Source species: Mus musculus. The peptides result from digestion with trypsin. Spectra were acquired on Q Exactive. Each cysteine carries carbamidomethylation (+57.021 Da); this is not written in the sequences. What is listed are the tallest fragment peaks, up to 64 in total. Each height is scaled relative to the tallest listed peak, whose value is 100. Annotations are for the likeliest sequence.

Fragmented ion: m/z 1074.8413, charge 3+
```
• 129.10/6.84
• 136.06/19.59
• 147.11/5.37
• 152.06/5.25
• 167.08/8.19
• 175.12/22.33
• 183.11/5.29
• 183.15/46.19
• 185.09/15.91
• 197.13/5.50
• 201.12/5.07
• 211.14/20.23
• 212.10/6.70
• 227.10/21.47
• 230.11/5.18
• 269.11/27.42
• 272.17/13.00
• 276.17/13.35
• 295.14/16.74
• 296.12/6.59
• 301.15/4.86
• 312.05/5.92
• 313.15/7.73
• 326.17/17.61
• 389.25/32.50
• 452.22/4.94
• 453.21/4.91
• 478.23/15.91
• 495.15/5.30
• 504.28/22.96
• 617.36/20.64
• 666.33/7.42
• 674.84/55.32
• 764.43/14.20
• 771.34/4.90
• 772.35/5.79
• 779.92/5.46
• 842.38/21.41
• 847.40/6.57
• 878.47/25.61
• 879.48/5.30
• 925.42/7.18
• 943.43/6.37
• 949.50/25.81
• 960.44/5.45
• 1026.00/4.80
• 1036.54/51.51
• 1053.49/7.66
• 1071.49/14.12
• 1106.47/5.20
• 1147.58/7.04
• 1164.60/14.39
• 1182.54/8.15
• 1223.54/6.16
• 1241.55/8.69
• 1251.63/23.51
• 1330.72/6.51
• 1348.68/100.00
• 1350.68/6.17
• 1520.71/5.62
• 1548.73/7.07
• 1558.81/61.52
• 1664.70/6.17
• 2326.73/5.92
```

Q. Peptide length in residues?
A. 29 amino acid residues.

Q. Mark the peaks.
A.
m/z 1348.68: y_12
m/z 1558.81: y_14
m/z 674.84: y_12^2
m/z 1036.54: y_9
m/z 183.15: int. PL-CO
m/z 389.25: y_3
m/z 269.11: b_2
m/z 949.50: y_8
m/z 878.47: y_7
m/z 1251.63: y_11
m/z 504.28: y_4
m/z 175.12: y_1
m/z 227.10: int. PE
m/z 842.38: b_8
m/z 617.36: y_5
m/z 211.14: int. PL
m/z 326.17: int. PEV
m/z 295.14: int. PSQ-H2O
m/z 185.09: int. PS
m/z 1164.60: y_10
m/z 764.43: y_6
m/z 1071.49: b_10
m/z 276.17: y_2
m/z 1241.55: b_12-H3PO4
m/z 167.08: int. PS-H2O
m/z 1182.54: y_21-NH3^2
m/z 313.15: int. PSQ
m/z 1053.49: b_10-H2O
m/z 666.33: y_12-NH3^2
m/z 925.42: b_9-H2O
m/z 1147.58: y_10-NH3
m/z 212.10: int. TQ-H2O
m/z 943.43: b_9
m/z 1664.70: b_15
m/z 197.13: int. VP
m/z 779.92: y_14^2
m/z 495.15: int. TS[Phospho]PE
m/z 183.11: int. VT-H2O
m/z 230.11: int. TQ
m/z 201.12: int. VT
m/z 771.34: b_7
m/z 301.15: int. TQA
m/z 1026.00: y_18^2

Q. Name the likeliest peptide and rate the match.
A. MHSSVTQATQTS[Phospho]PEVPLPSQSANFLDITR 0.95

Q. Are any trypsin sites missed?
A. The peptide contains none.

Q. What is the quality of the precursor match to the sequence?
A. We calculate m/z 1074.8427, so the error is -1.3 ppm.

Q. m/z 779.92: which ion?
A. The peak at m/z 779.92 is assigned to y_14^2, which represents the last 14 residues (PLPSQSANFLDITR), charge 2+.